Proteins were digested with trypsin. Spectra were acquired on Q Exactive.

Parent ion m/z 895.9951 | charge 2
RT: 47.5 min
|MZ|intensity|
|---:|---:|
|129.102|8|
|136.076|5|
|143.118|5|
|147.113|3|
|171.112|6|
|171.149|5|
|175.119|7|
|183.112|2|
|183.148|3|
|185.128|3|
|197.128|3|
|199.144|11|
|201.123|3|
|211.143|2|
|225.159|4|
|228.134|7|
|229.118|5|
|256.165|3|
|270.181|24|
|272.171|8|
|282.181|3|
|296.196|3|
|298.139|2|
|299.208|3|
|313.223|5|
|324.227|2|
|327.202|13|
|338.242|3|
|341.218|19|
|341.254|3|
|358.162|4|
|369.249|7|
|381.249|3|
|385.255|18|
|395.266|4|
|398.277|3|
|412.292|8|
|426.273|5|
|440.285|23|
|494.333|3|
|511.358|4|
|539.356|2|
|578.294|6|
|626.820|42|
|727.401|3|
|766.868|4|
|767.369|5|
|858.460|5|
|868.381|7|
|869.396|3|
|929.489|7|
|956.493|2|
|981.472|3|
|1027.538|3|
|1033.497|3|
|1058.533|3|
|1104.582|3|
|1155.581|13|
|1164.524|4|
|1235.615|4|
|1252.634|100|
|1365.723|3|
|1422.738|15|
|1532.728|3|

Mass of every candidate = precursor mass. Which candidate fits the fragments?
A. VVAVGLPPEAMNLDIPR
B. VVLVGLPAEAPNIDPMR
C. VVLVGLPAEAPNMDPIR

Choose A, VVAVGLPPEAMNLDIPR. Matching the b and y ions to the spectrum gives 16 for A, 2 for B and 3 for C.

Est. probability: 99%
Interpreted peaks:
- y1 +R, 175.119
- y2 +P, 272.171
- y3 +I, 385.255
- y8, 929.489
- y9 +E, 1058.533
- y10 +P, 1155.581
- y10++, 578.294
- y11 +P, 1252.634
- y11++, 626.820
- y12 +L, 1365.723
- y13 +G, 1422.738
- b2 +VV, 199.144
- b3 +A, 270.181
- b4 +V, 369.249
- b5 +G, 426.273
- b6 +L, 539.356
- y11-NH3, 1235.615
- a2, 171.149
- a4, 341.254
- a5, 398.277
- a6, 511.358
- internal VA-CO, 143.118
- internal VA, 171.112
- internal LP-CO, 183.148
- internal LD-CO, 201.123
- internal LP, 211.143
- internal NL, 228.134
- internal LD, 229.118
- internal PEA, 298.139
- internal VAVG, 327.202
- internal AVGL, 341.218